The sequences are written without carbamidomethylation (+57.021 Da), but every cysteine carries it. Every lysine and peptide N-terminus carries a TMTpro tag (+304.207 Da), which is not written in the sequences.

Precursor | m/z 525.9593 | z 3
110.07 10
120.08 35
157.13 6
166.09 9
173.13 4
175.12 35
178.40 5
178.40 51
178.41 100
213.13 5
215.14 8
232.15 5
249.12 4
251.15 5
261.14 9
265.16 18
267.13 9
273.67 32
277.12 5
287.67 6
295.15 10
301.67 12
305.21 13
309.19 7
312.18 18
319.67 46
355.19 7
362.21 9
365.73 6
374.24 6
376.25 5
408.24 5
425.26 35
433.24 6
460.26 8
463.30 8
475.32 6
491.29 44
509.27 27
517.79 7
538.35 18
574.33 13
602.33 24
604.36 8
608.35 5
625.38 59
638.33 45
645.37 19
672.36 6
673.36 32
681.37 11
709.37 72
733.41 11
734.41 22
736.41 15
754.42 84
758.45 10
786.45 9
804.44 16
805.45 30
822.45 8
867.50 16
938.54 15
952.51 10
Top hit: WM[Oxidation]ALESILHR 0.99
Calculated mass: 1574.8564 Da | Bond coverage: 9 of 9
Fragment matches: y_1+ 175.12; y_2+ 312.18; y_3+ 425.26; y_3++ 213.13; y_4+ 538.35; y_5+ 625.38; y_6+ 754.42; y_7+ 867.50; y_8+ 938.54; b_1+ 491.29; b_2+ 638.33; b_3+ 709.37; b_4+ 822.45; y_2-NH3+ 295.15; y_3-NH3+ 408.24; y_5-NH3+ 608.35; y_6-H2O+ 736.41; b_2-CH4SO+ 574.33; b_3-CH4SO+ 645.37; b_4-CH4SO+ 758.45; b_4-H2O+ 804.44; a_1+ 463.30; a_3+ 681.37; internal-LH 251.15; immonium H 110.07; cleaved tag 305.21

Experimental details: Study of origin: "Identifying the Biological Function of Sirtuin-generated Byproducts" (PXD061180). Sampled organism(s): Homo sapiens. Conditions of this sample: strain: HCT116; material: cell lysate; extract: soluble fraction after 48-58 °C heat gradient; multiplexed treatments: water control, O-acetyl-ADP-ribose, ADP-ribose, nicotinamide, NAD, AMP (1 mM each). The peptides come from proteins digested with trypsin. The peptide ions were fragmented by HCD; the mass spectrometer was Orbitrap Fusion Lumos.